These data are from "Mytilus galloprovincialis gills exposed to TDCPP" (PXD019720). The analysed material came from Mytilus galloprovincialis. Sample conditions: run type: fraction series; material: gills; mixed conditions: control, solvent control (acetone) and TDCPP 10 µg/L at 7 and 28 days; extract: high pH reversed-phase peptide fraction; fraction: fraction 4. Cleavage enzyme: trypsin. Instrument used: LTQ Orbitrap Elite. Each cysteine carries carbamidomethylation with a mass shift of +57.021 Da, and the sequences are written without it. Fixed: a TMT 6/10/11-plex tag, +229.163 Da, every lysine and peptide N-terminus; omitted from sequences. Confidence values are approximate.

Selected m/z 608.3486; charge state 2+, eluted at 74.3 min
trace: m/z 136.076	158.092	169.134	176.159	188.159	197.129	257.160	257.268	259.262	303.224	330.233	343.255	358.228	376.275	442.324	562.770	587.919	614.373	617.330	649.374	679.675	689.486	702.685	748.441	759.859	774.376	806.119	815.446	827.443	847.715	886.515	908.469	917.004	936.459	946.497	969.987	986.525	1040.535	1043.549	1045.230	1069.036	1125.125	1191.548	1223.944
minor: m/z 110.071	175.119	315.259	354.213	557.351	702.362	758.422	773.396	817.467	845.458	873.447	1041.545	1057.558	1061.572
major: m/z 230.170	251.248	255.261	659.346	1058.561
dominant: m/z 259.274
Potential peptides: {"IVDGSGSPVR": "99%"}
Monoisotopic mass: 1214.6822 Da; Bond coverage: 7 of 9; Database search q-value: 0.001; Observed mass: 1214.683 Da; Residues whose order the peaks leave open: S5-G6, P8-V9
Explained peaks:
ion	m/z
y(1)-NH3	158.092
y(1)	175.119
tag ion	230.170
y(2)-NH3	257.160
a(1)	315.259
b(1)	343.255
y(3)-NH3	354.213
b(2)	442.324
b(3)	557.351
b(4)	614.373
y(7)	659.346
b(6)	758.422
y(8)	774.376
a(7)	817.467
b(7)-H2O	827.443
b(7)	845.458
y(9)	873.447